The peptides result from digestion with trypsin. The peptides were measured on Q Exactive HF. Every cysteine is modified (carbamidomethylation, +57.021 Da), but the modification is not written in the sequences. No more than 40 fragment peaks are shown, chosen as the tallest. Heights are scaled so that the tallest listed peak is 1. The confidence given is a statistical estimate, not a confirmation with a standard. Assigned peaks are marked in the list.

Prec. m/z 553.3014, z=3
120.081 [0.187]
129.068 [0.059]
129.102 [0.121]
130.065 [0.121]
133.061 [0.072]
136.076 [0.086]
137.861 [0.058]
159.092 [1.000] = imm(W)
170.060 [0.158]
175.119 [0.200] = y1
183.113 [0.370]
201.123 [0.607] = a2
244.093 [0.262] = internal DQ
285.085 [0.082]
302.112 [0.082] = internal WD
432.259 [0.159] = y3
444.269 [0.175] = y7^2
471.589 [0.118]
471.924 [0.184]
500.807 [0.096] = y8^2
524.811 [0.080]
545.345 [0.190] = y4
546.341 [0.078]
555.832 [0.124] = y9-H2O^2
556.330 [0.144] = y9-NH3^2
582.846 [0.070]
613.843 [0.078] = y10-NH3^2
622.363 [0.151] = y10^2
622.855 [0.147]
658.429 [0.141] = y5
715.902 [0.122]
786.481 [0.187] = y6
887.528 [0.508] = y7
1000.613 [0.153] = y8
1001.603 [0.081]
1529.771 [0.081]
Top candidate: EVWDQLTQLLKER, near certain, 99%
Calculated mass: 1656.8835 Da; Bonds covered: 8 of 12; Precursor neutral mass: 1656.882 Da; Order taken from the database: E1-W3, D4-Q5, K11-E12